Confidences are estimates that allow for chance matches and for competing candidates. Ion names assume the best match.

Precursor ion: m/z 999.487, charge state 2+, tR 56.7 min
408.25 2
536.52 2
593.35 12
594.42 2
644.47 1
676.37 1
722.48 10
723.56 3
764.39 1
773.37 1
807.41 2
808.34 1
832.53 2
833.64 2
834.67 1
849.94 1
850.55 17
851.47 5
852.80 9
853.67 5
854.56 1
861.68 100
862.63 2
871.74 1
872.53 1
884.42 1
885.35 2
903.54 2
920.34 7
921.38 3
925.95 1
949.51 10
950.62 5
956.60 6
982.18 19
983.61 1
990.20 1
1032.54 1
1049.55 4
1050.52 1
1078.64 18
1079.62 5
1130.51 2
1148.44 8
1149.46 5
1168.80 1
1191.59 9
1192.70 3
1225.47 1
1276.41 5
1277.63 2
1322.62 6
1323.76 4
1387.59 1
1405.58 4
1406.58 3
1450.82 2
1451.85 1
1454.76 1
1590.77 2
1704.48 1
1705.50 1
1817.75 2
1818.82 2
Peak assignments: y5 at 593.35, y6 at 722.48, y7 at 850.55, y8 at 949.51, y9 at 1078.64, y10 at 1191.59, y11 at 1322.62, y12 at 1450.82, y15++ at 861.68, b7 at 807.41, b8 at 920.34, b9 at 1049.55, b10 at 1148.44, b11 at 1276.41, b12 at 1405.58, y5 isotope at 594.42, y6 isotope at 723.56, b7 isotope at 808.34, y7 isotope at 851.47, b8 isotope at 921.38, y8 isotope at 950.62, b9 isotope at 1050.52, y9 isotope at 1079.62, b10 isotope at 1149.46, y10 isotope at 1192.70, y11 isotope at 1323.76, b12 isotope at 1406.58, y12 isotope at 1451.85
Peptide call: FEPSSQMIEVQEGQNLR[Label:13C(6)]
Confidence: very strong
Calculated monoisotopic mass: 1996.9620 Da; Intensity explained: 75%; Bonds covered: 9 of 16; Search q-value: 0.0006; Protein: BOS complex subunit NOMO1 (Nomo1, Q6GQT9); Protein's organism: Mus musculus; Measured neutral mass: 1996.959 Da; Residues the ladder does not order: F1-E2, P3-S5, G13-R17

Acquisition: The sample material stems from Mus musculus. The sample: strain: TtT/GF; material: cultured cells; silac mix: vehicle (light) and SB431542 TGFβ receptor I inhibitor (heavy); fraction: fraction 2. The proteins were cleaved with trypsin. Instrument of acquisition: LTQ Orbitrap. Fragment masses are of low resolution, good to about 0.5 m/z.